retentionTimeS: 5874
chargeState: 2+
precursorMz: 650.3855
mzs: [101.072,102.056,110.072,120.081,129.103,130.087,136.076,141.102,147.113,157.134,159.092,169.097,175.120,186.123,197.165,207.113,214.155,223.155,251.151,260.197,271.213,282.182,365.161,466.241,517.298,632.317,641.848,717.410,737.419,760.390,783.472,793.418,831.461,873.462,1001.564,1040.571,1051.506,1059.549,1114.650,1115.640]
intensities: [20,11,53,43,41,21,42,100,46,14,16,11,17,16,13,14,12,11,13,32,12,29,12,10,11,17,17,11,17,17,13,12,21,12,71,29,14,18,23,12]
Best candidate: K(cam)LGINSLQELK
Probability: 0.80
Runners-up: (cam)-KLGINSLQELK [0.10]
Positional isomers that this scan does not fully resolve.
Peak identities, assuming the first:
immonium Q 101.072
immonium E 102.056
y1-H2O 129.103
y1-NH3 130.087
y1 147.113
y2 260.197
a2 271.213
b2-NH3 282.182
y4 517.298
y6 717.410
b7 783.472
y7 831.461
y9 1001.564
b9 1040.571
y10 1114.650

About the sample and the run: Recorded for this sample: organism: Gallus gallus; fraction: high-pH fraction 7. Enzyme used for proteolysis: trypsin. The instrument in this experiment was Q Exactive; ions were fragmented by HCD.